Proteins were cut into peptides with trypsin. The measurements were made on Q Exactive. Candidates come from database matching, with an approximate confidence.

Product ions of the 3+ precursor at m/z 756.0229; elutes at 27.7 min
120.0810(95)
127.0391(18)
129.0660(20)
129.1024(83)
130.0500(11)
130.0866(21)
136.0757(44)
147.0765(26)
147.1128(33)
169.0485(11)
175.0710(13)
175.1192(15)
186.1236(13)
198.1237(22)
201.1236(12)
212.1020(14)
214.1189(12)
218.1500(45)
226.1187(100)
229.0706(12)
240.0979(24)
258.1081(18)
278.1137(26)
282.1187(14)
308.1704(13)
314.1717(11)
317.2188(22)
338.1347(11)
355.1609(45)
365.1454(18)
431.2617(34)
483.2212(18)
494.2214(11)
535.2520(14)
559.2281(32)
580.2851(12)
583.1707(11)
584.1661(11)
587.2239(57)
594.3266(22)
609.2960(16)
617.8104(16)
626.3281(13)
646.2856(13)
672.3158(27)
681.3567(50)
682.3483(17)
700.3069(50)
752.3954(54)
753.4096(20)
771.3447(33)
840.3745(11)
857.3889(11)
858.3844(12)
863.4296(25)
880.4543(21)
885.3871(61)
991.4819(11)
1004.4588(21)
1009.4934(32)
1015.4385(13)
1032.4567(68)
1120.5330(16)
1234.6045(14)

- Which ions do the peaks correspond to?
  147.1128 y1
218.1500 y2
317.2188 y3
431.2617 y4
594.3266 y5
681.3567 y6
752.3954 y7
880.4543 y8
1009.4934 y9
1234.6045 y11
617.8104 y11(2+)
175.0710 b2
587.2239 b6
700.3069 b7
771.3447 b8
885.3871 b9
1032.4567 b10
129.1024 y1-H2O
130.0866 y1-NH3
201.1236 y2-NH3
863.4296 y8-NH3
991.4819 y9-H2O
1120.5330 y10-NH3
609.2960 y11-NH3(2+)
1015.4385 b10-NH3
147.0765 a2
278.1137 a3
559.2281 a6
672.3158 a7
857.3889 a9
1004.4588 a10
186.1236 internal NV-CO
198.1237 internal PQ-CO
214.1189 internal NV
226.1187 internal PQ
240.0979 internal QE-H2O
258.1081 internal QE
282.1187 internal SGH
308.1704 internal GHI
355.1609 internal PQE
365.1454 internal SYN
483.2212 internal PQEQ
120.0810 imm(F)
136.0757 imm(Y)

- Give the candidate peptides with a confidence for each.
  SSMSGHIANFPQEQASYNVAK - near certain